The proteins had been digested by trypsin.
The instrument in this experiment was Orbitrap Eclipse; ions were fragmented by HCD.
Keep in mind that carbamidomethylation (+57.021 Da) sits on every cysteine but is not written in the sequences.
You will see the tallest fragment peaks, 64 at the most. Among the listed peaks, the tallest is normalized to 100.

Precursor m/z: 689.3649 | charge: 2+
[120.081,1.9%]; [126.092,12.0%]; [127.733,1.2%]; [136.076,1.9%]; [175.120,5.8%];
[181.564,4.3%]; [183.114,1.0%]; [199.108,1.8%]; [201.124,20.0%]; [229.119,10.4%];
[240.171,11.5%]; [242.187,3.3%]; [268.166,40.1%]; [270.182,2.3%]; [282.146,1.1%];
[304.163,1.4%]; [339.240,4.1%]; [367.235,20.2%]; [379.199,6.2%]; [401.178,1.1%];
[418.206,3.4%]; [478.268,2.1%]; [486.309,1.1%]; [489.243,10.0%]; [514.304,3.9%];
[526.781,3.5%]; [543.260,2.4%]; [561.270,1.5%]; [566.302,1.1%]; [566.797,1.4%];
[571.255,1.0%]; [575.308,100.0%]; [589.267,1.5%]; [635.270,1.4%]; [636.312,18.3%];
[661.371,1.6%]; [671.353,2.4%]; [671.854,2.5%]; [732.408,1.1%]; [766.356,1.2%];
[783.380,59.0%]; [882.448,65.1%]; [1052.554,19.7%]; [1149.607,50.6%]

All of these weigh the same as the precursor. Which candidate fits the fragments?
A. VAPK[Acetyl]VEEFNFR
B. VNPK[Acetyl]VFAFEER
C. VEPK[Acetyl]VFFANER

Option C, VEPK[Acetyl]VFFANER.

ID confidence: confident, 99%
Interpreted peaks:
mz,ion
120.081,Imm-F
126.092,Imm-K(ac)-NH3
175.120,y1
201.124,a2
229.119,b2
240.171,internal PK[Acetyl]-CO
242.187,internal K[Acetyl]V-CO
268.166,internal PK[Acetyl]
270.182,internal K[Acetyl]V
304.163,y2
367.235,internal PK[Acetyl]V
401.178,y3-NH3
418.206,y3
478.268,b4-H2O
489.243,y4
514.304,internal PK[Acetyl]VF
526.781,y8^2
566.302,y9-H2O^2
566.797,y9-NH3^2
575.308,y9^2
636.312,y5
661.371,internal PK[Acetyl]VFF
732.408,internal PK[Acetyl]VFFA
766.356,y6-NH3
783.380,y6
882.448,y7
1052.554,y8
1149.607,y9